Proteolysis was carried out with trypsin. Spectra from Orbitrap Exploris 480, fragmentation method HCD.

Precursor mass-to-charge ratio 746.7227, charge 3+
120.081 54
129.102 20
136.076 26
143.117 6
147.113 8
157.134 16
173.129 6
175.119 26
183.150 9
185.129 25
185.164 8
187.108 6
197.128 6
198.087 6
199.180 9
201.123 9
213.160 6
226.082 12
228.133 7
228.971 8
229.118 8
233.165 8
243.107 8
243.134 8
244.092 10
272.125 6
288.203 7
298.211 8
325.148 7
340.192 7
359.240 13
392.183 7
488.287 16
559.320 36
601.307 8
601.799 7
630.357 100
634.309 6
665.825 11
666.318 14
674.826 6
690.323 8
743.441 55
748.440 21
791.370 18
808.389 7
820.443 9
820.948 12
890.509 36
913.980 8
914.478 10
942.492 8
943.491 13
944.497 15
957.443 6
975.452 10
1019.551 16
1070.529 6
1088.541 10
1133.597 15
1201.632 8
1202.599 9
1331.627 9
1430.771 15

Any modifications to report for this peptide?
Yes, record deamidation on Q12.

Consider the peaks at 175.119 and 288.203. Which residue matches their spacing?
Gap of 113.084 observed, consistent with residue mass 113.084 for leucine or isoleucine (L/I).

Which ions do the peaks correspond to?
120.081 Imm-F; 157.134 internal IA-CO; 173.129 internal SL-CO; 175.119 y1; 185.129 internal IA; 201.123 internal SL; 226.082 b2-NH3; 228.133 internal LN; 229.118 internal DL; 243.107 b2; 244.092 internal NQ(deam); 272.125 internal AAE; 288.203 y2; 325.148 b3-NH3; 359.240 y3; 488.287 y4; 559.320 y5; 601.307 b11-H2O 2+; 601.799 b11-NH3 2+; 630.357 y6; 665.825 b12-H2O 2+; 666.318 b12-NH3 2+; 674.826 b12 2+; 690.323 b6-NH3; 743.441 y7; 791.370 b7-NH3; 808.389 b7; 890.509 y8; 975.452 b9-NH3; 1019.551 y9; 1088.541 b10-NH3; 1133.597 y10; 1331.627 b12-NH3; 1430.771 y13

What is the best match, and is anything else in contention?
{"QNVDLHTPSLNQ(deam)FIAAEAIR": "good"}

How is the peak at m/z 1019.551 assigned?
m/z 1019.551 is assigned as y9, that is, the last 9 residues (QFIAAEAIR), charge 1+.

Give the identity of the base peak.
m/z 630.357 represents y6, namely the last 6 residues (AAEAIR), charge 1+.

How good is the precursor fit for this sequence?
The calculated m/z comes out at 746.7220, for an error of +1.0 ppm.

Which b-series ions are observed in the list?
b2, b7 and b12.